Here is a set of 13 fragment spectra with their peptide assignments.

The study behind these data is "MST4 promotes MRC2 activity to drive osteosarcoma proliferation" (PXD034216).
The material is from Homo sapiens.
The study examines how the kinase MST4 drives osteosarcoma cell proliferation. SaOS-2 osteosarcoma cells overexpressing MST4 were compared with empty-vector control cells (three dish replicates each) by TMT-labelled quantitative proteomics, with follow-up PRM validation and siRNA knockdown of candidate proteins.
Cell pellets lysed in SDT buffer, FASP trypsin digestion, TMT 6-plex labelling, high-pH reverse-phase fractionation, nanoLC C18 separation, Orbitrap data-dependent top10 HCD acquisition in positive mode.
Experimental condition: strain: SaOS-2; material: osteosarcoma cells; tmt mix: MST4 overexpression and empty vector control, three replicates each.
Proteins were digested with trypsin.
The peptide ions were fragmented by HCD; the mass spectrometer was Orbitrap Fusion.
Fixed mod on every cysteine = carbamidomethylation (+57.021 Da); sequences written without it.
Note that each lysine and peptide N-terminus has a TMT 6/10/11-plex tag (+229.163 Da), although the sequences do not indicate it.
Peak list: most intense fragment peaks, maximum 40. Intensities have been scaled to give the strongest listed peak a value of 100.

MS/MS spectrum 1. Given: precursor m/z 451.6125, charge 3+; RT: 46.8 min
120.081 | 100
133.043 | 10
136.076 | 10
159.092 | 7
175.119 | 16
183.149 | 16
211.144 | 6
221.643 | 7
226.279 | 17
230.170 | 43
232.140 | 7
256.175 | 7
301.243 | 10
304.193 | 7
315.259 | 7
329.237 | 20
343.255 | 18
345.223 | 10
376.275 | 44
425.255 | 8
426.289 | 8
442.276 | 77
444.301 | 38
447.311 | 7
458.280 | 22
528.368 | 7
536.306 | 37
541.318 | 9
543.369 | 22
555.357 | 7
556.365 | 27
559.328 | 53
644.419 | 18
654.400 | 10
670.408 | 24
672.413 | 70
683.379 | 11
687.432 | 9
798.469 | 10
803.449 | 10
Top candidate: VNLNQIPLGR (almost certain, 99%)
Organism: Homo sapiens
Peaks accounted for: 442.276 (y(4)) | 230.170 (whole tag) | 556.365 (b(3)) | 670.408 (b(4)) | 329.237 (b(1)) | 175.119 (y(1)) | 798.469 (b(5)) | 301.243 (a(1)) | 345.223 (y(3)) | 425.255 (y(4)-NH3) | 528.368 (a(3)) | 221.643 (y(4)++) | 555.357 (y(5)) | 232.140 (y(2))

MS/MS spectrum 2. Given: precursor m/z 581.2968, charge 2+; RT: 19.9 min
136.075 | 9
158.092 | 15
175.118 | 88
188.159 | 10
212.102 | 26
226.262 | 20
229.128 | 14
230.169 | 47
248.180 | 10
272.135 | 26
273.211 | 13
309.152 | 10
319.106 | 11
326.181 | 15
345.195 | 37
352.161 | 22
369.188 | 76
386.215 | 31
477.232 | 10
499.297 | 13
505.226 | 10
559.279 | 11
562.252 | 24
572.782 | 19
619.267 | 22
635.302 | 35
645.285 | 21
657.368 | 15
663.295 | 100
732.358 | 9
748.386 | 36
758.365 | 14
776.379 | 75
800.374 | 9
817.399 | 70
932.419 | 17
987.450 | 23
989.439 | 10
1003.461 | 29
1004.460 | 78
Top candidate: DCGTLPNR (almost certain, 99%)
Organism: Homo sapiens
Peaks accounted for: 663.295 (b(4)) | 175.118 (y(1)) | 369.188 (y(3)-NH3) | 776.379 (b(5)) | 817.399 (y(7)) | 230.169 (whole tag) | 345.195 (b(1)) | 748.386 (a(5)) | 635.302 (a(4)) | 386.215 (y(3)) | 272.135 (y(2)-NH3) | 212.102 (internal PN) | 562.252 (b(3)) | 645.285 (b(4)-H2O) | 572.782 (parent-NH3++) | 657.368 (y(6)) | 158.092 (y(1)-NH3) | 758.365 (b(5)-H2O) | 499.297 (y(4)) | 319.106 (internal CGT) | 505.226 (b(2)) | 477.232 (a(2)) | 800.374 (y(7)-NH3)

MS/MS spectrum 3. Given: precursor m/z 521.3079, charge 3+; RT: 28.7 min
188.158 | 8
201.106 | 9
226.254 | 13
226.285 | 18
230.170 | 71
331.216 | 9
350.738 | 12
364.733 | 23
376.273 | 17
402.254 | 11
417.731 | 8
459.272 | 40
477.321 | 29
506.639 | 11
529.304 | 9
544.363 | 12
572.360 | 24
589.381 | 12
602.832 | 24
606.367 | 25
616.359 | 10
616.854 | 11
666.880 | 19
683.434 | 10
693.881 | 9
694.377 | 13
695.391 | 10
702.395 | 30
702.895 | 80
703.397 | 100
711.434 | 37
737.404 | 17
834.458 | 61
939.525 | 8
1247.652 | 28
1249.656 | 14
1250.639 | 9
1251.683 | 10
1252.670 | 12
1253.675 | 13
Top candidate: TAGLRPMETK (almost certain, 99%)
Organism: Homo sapiens
Peaks accounted for: 230.170 (whole tag) | 834.458 (y(5)) | 459.272 (b(3)) | 711.434 (b(5)-NH3) | 477.321 (y(2)) | 606.367 (y(3)) | 572.360 (b(4)) | 364.733 (b(5)++) | 376.273 (y(1)) | 737.404 (y(4)) | 544.363 (a(4)) | 402.254 (b(2)) | 616.359 (y(9)++) | 331.216 (b(1)) | 417.731 (y(5)++) | 939.525 (b(7)-NH3)

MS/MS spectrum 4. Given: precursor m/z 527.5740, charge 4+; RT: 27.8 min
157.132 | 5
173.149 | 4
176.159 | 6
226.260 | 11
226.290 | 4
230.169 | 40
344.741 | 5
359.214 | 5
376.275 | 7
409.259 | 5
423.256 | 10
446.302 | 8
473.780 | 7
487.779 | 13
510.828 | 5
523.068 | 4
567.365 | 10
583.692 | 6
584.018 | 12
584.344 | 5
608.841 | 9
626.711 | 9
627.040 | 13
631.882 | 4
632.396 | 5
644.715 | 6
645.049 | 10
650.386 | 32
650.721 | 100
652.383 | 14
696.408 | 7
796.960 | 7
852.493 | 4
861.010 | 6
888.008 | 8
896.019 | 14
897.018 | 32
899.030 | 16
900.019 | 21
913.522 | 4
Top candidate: EKEELETGKK (almost certain, 99%)
Organism: Homo sapiens
Peaks accounted for: 230.169 (whole tag) | 487.779 (b(4)++) | 423.256 (b(3)++) | 567.365 (y(6)++) | 608.841 (b(6)++) | 446.302 (y(4)++) | 376.275 (y(1)) | 696.408 (y(8)++) | 583.692 (y(9)+++) | 510.828 (y(5)++) | 359.214 (b(1)) | 631.882 (y(7)++) | 523.068 (parent-H2O++++)

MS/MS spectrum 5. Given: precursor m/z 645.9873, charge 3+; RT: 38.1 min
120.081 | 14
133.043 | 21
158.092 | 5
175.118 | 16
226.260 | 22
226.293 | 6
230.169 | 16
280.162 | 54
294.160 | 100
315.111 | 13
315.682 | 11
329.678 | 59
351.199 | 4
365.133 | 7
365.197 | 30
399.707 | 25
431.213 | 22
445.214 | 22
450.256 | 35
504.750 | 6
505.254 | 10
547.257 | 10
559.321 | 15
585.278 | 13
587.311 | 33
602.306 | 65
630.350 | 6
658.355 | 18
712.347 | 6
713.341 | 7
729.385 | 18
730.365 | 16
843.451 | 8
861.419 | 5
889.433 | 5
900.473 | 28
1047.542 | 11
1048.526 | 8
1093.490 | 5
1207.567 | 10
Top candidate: YGHAACFGLQPGCLR (almost certain, 99%)
Organism: Homo sapiens
Peaks accounted for: 294.160 (b(3)++) | 602.306 (y(5)) | 329.678 (b(4)++) | 450.256 (b(2)) | 587.311 (b(3)) | 365.197 (b(5)++) | 900.473 (y(8)) | 431.213 (y(3)-NH3) | 445.214 (b(6)++) | 133.043 (Imm-C(cam)) | 729.385 (b(5)) | 658.355 (b(4)) | 230.169 (whole tag) | 730.365 (y(6)) | 175.118 (y(1)) | 559.321 (a(3)) | 120.081 (Imm-F) | 315.111 (internal PGC) | 585.278 (y(5)-NH3) | 1047.542 (y(9)) | 505.254 (y(4)) | 1207.567 (y(10)) | 547.257 (b(8)++) | 843.451 (y(7)) | 713.341 (y(6)-NH3) | 630.350 (a(4)) | 158.092 (y(1)-NH3)

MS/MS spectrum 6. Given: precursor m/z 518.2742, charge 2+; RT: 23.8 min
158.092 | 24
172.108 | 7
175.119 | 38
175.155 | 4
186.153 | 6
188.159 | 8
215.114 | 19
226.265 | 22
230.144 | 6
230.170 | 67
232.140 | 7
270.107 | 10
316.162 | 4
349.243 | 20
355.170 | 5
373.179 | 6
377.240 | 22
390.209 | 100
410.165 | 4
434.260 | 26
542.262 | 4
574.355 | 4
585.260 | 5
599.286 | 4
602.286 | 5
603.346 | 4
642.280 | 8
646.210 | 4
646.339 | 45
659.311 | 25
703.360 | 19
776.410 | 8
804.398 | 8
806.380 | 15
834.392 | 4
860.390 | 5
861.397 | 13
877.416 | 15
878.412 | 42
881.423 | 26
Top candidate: FGPDGTGR (almost certain, 99%)
Organism: Homo sapiens
Peaks accounted for: 390.209 (y(4)) | 230.170 (whole tag) | 646.339 (b(4)) | 175.119 (y(1)) | 434.260 (b(2)) | 659.311 (y(7)) | 158.092 (y(1)-NH3) | 377.240 (b(1)) | 349.243 (a(1)) | 703.360 (b(5)) | 215.114 (y(2)-NH3) | 270.107 (internal GPD) | 642.280 (y(7)-NH3) | 232.140 (y(2)) | 373.179 (y(4)-NH3) | 602.286 (y(6)) | 585.260 (y(6)-NH3) | 316.162 (y(3)-NH3)

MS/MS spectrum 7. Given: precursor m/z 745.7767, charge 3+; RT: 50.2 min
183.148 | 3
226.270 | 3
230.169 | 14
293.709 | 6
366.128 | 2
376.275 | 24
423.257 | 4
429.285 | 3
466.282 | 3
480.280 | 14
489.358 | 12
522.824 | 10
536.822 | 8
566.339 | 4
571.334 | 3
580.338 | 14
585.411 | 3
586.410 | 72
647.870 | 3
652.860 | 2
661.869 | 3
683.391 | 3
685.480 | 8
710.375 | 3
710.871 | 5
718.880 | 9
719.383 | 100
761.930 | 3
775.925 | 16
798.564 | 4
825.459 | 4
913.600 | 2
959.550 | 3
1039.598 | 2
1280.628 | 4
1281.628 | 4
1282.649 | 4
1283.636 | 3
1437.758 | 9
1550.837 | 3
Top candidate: EKENLSYDLVPLK (almost certain, 99%)
Organism: Homo sapiens
Peaks accounted for: 719.383 (b(8)++) | 586.410 (y(3)) | 376.275 (y(1)) | 775.925 (b(9)++) | 480.280 (b(4)++) | 230.169 (whole tag) | 580.338 (b(6)++) | 489.358 (y(2)) | 1437.758 (b(8)) | 536.822 (b(5)++) | 685.480 (y(4)) | 293.709 (y(3)++) | 710.871 (b(8)-NH3++) | 423.257 (b(3)++) | 825.459 (b(10)++) | 798.564 (y(5)) | 1550.837 (b(9)) | 571.334 (b(6)-H2O++) | 661.869 (b(7)++) | 959.550 (b(4)) | 710.375 (b(8)-H2O++) | 366.128 (internal SYD) | 652.860 (b(7)-H2O++)

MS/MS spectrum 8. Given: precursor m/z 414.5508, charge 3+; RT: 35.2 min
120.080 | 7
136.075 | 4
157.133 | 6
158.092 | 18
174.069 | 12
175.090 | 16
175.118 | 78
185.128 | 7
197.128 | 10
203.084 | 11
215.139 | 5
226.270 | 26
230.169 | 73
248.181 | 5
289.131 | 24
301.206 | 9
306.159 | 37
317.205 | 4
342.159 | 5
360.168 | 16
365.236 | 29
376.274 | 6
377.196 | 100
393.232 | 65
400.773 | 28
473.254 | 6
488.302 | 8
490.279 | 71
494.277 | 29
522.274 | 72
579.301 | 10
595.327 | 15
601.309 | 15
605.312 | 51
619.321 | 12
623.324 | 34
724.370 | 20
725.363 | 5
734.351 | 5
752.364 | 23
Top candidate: YETELAMR (almost certain, 99%)
Organism: Homo sapiens
Peaks accounted for: 377.196 (y(3)) | 175.118 (y(1)) | 230.169 (whole tag) | 522.274 (b(2)) | 490.279 (y(4)) | 393.232 (b(1)) | 605.312 (b(3)-H2O) | 306.159 (y(2)) | 623.324 (b(3)) | 494.277 (a(2)) | 365.236 (a(1)) | 289.131 (y(2)-NH3) | 752.364 (b(4)) | 724.370 (a(4)) | 158.092 (y(1)-NH3) | 360.168 (y(3)-NH3) | 175.090 (internal AM-CO) | 601.309 (y(5)-H2O) | 595.327 (a(3)) | 619.321 (y(5)) | 203.084 (internal AM) | 185.128 (internal LA) | 157.133 (internal LA-CO) | 473.254 (y(4)-NH3) | 734.351 (b(4)-H2O) | 136.075 (Imm-Y)

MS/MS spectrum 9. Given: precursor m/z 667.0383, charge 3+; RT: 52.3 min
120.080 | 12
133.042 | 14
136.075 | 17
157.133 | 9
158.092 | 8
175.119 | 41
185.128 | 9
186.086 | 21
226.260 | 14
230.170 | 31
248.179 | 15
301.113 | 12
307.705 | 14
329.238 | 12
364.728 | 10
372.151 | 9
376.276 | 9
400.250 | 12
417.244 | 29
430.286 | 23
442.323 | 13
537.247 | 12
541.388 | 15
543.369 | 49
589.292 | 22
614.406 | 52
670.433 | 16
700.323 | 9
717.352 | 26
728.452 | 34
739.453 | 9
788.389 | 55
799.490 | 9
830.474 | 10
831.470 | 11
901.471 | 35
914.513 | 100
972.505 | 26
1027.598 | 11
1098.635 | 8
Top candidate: VTIANADLALAQGDIER (almost certain, 99%)
Organism: Homo sapiens
Peaks accounted for: 914.513 (b(7)) | 788.389 (y(7)) | 614.406 (b(4)) | 543.369 (b(3)) | 175.119 (y(1)) | 901.471 (y(8)) | 728.452 (b(5)) | 230.170 (whole tag) | 417.244 (y(3)) | 717.352 (y(6)) | 972.505 (y(9)) | 430.286 (b(2)) | 589.292 (y(5)) | 186.086 (internal AN) | 301.113 (internal NAD) | 329.238 (b(1)) | 1027.598 (b(8)) | 157.133 (internal IA-CO) | 372.151 (internal ANAD) | 799.490 (b(6)) | 700.323 (y(6)-NH3) | 185.128 (internal IA) | 158.092 (y(1)-NH3) | 1098.635 (b(9))

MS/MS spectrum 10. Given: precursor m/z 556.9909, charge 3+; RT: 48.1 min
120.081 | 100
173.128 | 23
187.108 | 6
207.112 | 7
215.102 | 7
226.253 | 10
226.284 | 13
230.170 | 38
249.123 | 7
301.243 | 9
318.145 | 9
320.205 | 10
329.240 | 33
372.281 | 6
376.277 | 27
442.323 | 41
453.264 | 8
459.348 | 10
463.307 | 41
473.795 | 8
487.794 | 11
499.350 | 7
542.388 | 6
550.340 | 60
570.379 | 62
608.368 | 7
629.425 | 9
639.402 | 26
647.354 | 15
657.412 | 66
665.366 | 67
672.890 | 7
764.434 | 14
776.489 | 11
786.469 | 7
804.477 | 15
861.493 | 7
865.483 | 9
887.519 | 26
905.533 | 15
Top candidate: VLQSFTVDSSK (almost certain, 99%)
Organism: Homo sapiens
Peaks accounted for: 120.081 (Imm-F) | 665.366 (y(4)) | 657.412 (b(4)) | 570.379 (b(3)) | 550.340 (y(3)) | 463.307 (y(2)) | 442.323 (b(2)) | 230.170 (whole tag) | 329.240 (b(1)) | 376.277 (y(1)) | 639.402 (b(4)-H2O) | 887.519 (b(6)-H2O) | 804.477 (b(5)) | 647.354 (y(4)-H2O) | 905.533 (b(6)) | 764.434 (y(5)) | 776.489 (a(5)) | 301.243 (a(1)) | 865.483 (y(6)) | 786.469 (b(5)-H2O) | 249.123 (internal FT) | 215.102 (internal VD) | 542.388 (a(3)) | 187.108 (internal VD-CO)

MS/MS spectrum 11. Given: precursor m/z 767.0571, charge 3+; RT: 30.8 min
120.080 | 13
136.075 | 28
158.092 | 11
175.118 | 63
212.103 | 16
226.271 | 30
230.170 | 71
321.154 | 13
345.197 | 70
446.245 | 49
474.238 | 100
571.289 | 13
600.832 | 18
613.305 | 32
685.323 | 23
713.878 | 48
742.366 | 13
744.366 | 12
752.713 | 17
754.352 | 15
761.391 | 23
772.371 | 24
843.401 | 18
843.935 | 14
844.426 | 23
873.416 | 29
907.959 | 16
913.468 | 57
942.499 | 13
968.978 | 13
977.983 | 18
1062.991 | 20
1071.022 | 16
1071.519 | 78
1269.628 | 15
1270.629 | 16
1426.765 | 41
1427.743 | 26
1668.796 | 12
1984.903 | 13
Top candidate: DEPNSTPEKTEQFYR (almost certain, 99%)
Organism: Homo sapiens
Peaks accounted for: 474.238 (b(2)) | 230.170 (whole tag) | 345.197 (b(1)) | 175.118 (y(1)) | 913.468 (y(13)++) | 446.245 (a(2)) | 713.878 (y(9)++) | 1426.765 (y(9)) | 613.305 (y(4)) | 873.416 (b(6)) | 136.075 (Imm-Y) | 772.371 (b(5)) | 685.323 (b(4)) | 761.391 (parent-NH3+++) | 600.832 (y(7)++) | 843.401 (y(6)) | 977.983 (y(14)++) | 212.103 (internal PN) | 907.959 (b(12)++) | 754.352 (b(5)-H2O) | 843.935 (b(11)++) | 571.289 (b(3)) | 321.154 (y(2)-NH3) | 742.366 (y(5)) | 968.978 (y(14)-H2O++) | 120.080 (Imm-F) | 744.366 (a(5)) | 158.092 (y(1)-NH3)

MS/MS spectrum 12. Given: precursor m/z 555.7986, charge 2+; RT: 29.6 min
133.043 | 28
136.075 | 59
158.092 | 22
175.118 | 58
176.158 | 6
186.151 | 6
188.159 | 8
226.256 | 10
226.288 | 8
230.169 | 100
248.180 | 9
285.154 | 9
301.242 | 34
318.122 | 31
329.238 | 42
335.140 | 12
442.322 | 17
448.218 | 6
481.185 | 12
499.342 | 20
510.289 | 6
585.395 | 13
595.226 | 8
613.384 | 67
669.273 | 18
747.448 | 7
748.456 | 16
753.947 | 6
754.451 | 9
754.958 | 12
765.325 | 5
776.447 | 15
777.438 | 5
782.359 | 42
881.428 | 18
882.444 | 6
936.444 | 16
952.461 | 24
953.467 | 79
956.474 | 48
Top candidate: VLGNYCR (almost certain, 99%)
Organism: Homo sapiens
Peaks accounted for: 230.169 (whole tag) | 613.384 (b(4)) | 136.075 (Imm-Y) | 175.118 (y(1)) | 329.238 (b(1)) | 782.359 (y(6)) | 301.242 (a(1)) | 318.122 (y(2)-NH3) | 133.043 (Imm-C(cam)) | 158.092 (y(1)-NH3) | 499.342 (b(3)) | 669.273 (y(5)) | 442.322 (b(2)) | 748.456 (a(5)) | 776.447 (b(5)) | 481.185 (y(3)-NH3) | 335.140 (y(5)++) | 285.154 (internal LGN) | 595.226 (y(4)-NH3) | 448.218 (internal LGNY) | 765.325 (y(6)-NH3)

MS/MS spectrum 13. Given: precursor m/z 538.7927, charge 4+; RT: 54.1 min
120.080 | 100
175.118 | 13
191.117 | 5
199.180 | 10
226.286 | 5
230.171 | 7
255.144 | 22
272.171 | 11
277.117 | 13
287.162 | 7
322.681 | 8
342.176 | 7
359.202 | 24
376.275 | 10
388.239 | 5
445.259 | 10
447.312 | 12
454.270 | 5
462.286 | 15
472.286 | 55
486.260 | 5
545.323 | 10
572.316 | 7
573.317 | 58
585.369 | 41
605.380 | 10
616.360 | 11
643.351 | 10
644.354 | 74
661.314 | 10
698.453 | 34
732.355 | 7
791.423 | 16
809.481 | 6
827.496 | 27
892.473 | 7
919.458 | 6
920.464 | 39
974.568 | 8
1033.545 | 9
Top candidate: ADMGGAATICSAIVSAAK (highly likely, 90%)
Organism: Homo sapiens
Peaks accounted for: 447.312 (y(2)) | 376.275 (y(1)) | 605.380 (y(4)) | 661.314 (b(5)) | 230.171 (whole tag) | 732.355 (b(6)) | 388.239 (a(2))